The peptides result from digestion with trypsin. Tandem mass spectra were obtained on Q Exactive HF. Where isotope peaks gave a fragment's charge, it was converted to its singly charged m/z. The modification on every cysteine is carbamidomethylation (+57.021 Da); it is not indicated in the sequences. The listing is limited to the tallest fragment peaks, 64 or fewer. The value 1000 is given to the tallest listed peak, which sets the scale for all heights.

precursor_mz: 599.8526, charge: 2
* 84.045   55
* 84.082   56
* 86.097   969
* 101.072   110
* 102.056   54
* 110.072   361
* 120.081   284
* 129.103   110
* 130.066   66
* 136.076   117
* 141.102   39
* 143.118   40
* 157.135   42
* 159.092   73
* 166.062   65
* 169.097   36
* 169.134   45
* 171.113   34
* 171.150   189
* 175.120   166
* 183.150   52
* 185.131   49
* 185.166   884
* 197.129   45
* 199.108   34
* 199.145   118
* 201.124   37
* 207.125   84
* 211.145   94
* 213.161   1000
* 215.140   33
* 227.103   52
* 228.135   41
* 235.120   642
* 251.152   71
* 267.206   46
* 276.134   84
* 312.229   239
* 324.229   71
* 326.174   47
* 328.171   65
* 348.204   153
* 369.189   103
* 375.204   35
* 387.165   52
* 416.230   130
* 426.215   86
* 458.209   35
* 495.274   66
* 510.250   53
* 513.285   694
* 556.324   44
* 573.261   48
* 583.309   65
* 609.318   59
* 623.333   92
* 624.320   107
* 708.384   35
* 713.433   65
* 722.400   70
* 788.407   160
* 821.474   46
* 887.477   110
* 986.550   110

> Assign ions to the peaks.
416.230: y(3) +HLF, 513.285: y(4) +P, 788.407: y(6) +FQ, 887.477: y(7) +V, 986.550: y(8) +V, 213.161: b(2) +VL, 312.229: b(3) +V, 495.274: y(4)-H2O, 624.320: y(5)-NH3, 185.166: a(2), 171.150: int(VV-CO), 199.145: int(VV), 207.125: int(PH-CO), 235.120: int(PH), 251.152: int(HL), 276.134: int(FQ), 348.204: int(PHL), 375.204: int(VFQ), 510.250: int(FQPH), 84.045: imm(Q-NH3), 86.097: imm(L/I), 101.072: imm(Q), 110.072: imm(H), 120.081: imm(F)

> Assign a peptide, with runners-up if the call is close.
1. VLVVFQPHLF [0.99]

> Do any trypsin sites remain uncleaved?
No.